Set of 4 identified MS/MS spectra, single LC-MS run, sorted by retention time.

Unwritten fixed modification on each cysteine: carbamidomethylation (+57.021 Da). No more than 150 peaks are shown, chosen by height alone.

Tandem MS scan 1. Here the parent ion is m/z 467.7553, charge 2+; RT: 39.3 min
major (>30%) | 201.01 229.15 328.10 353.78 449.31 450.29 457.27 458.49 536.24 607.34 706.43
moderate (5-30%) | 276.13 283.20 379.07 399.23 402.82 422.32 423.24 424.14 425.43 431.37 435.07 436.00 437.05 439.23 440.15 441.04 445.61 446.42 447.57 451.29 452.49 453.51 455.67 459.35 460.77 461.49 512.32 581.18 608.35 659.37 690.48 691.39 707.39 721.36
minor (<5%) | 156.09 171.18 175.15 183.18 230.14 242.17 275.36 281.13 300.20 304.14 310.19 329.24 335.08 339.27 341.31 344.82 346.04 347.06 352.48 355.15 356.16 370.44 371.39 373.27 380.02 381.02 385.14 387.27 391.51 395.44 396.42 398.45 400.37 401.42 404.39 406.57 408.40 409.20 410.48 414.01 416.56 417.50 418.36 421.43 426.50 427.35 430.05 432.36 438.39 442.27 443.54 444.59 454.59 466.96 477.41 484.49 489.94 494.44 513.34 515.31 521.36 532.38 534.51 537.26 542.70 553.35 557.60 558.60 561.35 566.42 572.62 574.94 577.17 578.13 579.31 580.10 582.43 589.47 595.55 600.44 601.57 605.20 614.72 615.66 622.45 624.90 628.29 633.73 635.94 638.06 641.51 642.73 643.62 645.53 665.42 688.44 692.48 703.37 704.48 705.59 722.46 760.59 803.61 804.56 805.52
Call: DIVALM(ox)TR, very strong
Intensity explained: 50%
Species: Homo sapiens
Order taken from the database: D1-I2
Matched peaks:
- y1, 175.15
- a2, 201.01
- b2, 229.15
- y2, 276.13
- a3, 300.20
- b3-H2O, 310.19
- b3, 328.10
- y6^2, 353.78
- b4, 399.23
- b4 M+1, 400.37
- y3, 423.24
- y3 M+1, 424.14
- prec-H2O^2, 458.49
- b5, 512.32
- b5 M+1, 513.34
- y4, 536.24
- y4 M+1, 537.26
- y5, 607.34
- y5 M+1, 608.35
- b6, 659.37
- y6-H2O, 688.44
- y6, 706.43
- y6 M+1, 707.39

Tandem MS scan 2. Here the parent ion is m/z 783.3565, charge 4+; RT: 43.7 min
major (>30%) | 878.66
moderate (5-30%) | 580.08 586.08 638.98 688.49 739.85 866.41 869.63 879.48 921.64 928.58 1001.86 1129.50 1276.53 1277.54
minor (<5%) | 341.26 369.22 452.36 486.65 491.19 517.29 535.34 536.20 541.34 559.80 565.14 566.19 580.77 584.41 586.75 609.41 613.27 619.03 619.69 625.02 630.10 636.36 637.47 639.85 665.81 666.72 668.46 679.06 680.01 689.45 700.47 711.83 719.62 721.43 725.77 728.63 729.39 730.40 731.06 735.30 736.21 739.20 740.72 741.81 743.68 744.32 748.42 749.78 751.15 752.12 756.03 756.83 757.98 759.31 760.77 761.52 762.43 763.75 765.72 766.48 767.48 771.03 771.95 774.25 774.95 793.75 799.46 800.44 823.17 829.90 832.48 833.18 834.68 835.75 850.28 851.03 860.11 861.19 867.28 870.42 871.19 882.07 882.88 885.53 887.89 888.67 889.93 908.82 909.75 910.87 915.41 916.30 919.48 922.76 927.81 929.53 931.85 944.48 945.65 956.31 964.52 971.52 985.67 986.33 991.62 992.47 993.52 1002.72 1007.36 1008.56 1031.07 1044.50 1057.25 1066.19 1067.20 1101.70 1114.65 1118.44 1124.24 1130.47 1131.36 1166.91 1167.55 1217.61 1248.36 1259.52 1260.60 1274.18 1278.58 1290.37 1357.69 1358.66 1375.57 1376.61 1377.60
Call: ASPITNDGEDEFVPSDGLDKDEYTFSPGK, very strong
Intensity explained: 53%
Species: Homo sapiens
Order taken from the database: A1-S2, P3-I4, N6-E11, P14-G17, L18-D21, Y23-T24, F25-K29
Matched peaks:
- y5, 535.34
- y5 M+1, 536.20
- y16-H2O^3, 580.08
- y16^3, 586.08
- b13^2, 688.49
- y7, 799.46
- y7 M+1, 800.44
- b17^2, 866.41
- y16-H2O^2, 869.63
- y16^2, 878.66
- y24^3, 887.89
- y25^3, 921.64
- y17^2, 927.81
- y8, 928.58
- y8 M+1, 929.53
- y27^3, 991.62
- y18-H2O^2, 992.47
- b11, 1129.50
- b11 M+1, 1130.47
- b12, 1276.53
- b12 M+1, 1277.54
- b13, 1375.57
- b13 M+1, 1376.61

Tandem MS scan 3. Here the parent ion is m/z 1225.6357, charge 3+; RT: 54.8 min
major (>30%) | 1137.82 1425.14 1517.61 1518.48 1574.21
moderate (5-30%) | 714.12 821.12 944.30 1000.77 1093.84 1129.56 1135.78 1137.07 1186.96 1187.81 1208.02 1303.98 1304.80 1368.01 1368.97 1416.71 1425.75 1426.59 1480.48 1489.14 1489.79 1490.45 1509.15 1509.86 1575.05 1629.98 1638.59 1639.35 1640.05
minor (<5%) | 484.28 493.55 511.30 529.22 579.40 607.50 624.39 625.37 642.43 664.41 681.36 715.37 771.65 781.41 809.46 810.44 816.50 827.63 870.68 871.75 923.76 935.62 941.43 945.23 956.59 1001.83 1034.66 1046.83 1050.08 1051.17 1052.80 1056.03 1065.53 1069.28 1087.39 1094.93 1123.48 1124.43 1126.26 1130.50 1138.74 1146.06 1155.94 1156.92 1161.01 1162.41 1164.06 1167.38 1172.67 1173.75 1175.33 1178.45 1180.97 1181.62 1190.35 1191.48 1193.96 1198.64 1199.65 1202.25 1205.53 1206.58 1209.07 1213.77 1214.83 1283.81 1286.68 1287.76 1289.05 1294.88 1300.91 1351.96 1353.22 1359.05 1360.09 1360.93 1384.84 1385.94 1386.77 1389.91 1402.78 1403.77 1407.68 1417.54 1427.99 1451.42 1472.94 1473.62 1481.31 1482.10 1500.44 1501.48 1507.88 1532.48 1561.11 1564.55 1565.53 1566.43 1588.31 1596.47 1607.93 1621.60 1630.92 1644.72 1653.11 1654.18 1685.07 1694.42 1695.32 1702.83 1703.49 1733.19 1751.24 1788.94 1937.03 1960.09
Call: GTIQELGQNQYAVSGEIFVVDRNTVEITELPVR, very strong
Intensity explained: 40%
Species: Homo sapiens
Order taken from the database: G1-Q4, Q8-N9, Y11-A12, G15-E16, I17-V25, E26-E29, L30-R33
Matched peaks:
- y4, 484.28
- b6, 642.43
- y16^2 or y25-H2O^3, 944.30
- y8, 956.59
- y17^2, 1000.77
- y19^2, 1093.84
- y30-H2O^3 or y30-NH3^3, 1129.56
- y20^2, 1137.07
- y21^2, 1186.96
- y23^2, 1303.98
- b25^2, 1360.09
- y24^2, 1368.01
- b13, 1402.78
- b13 M+1, 1403.77
- y25^2 or b26^2, 1425.14
- y26^2, 1489.14
- b14, 1489.79
- y27^2, 1517.61
- y28^2, 1574.21
- y29^2, 1638.59

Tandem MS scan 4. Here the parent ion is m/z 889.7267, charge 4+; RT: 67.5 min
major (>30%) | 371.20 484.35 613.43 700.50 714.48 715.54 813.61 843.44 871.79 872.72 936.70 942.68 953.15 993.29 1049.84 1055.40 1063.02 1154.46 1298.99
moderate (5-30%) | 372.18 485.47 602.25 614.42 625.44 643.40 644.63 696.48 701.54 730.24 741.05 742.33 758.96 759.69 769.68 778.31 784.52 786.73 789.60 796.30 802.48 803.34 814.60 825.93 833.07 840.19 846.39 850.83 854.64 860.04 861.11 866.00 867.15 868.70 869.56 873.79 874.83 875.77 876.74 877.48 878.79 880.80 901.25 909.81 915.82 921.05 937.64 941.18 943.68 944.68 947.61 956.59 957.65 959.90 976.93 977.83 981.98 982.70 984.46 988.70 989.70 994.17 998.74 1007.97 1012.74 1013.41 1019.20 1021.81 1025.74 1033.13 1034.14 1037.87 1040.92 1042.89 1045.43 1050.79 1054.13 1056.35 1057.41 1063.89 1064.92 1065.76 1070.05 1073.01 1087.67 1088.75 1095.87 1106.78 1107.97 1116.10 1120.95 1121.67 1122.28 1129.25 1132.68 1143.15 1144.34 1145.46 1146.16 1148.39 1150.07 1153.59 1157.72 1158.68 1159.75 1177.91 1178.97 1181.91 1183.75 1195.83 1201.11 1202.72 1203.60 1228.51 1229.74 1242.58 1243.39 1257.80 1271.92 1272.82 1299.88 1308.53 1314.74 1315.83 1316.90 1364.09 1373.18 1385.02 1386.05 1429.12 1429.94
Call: GTIEELAPNQYVISGEVAILNSTTIEISELPVR, very strong
Intensity explained: 33%
Species: Homo sapiens
Order taken from the database: G1-L6, P8-V12, I13-V17, P31-R33
Matched peaks:
- y3, 371.20
- y3 M+1, 372.18
- y4, 484.35
- y4 M+1, 485.47
- y5, 613.43
- y5 M+1, 614.42
- b6, 643.40
- y6, 700.50
- y6 M+1, 701.54
- b7, 714.48
- b7 M+1, 715.54
- y7, 813.61
- y7 M+1, 814.60
- y16^2, 878.79
- b17^2, 901.25
- b18^2, 936.70
- y8, 942.68
- y8 M+1, 943.68
- b19^2, 993.29
- b20^2, 1049.84
- y9, 1055.40
- y9 M+1, 1056.35
- b21^2, 1106.78
- y11, 1257.80
- b25-H2O^2, 1298.99
- b12, 1315.83
- b12 M+1, 1316.90

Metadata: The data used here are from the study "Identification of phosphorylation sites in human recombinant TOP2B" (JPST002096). Taxon: Homo sapiens. The study asks how ERK1 and ERK2 regulate TOP2B during immediate early gene transcription. Recombinant deubiquitinated human TOP2B purified from HEK293 cells was phosphorylated in vitro by ERK1 or ERK2 forms, or given kinase storage buffer only, and the TOP2B gel band was analysed to map phosphorylation sites. Peptides were produced with trypsin as the protease. Acquired with CID fragmentation. The fragment scans are low resolution (about ±0.5 m/z).